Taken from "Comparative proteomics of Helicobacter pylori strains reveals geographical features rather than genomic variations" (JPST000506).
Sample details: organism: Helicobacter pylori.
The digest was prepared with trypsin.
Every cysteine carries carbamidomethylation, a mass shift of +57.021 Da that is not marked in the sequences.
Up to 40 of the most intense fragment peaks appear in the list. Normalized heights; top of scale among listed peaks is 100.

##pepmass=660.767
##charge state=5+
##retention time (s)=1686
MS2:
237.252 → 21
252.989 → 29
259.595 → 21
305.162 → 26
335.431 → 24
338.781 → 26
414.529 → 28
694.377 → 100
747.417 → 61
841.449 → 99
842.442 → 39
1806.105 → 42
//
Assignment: IAPHIPIHLSTQANVLNLLDAQVFYDLGVK
Match probability: 60%
Measured neutral mass: 3298.799 Da
Peak labels: 694.377: y6 | 841.449: y7 | 747.417: b14^2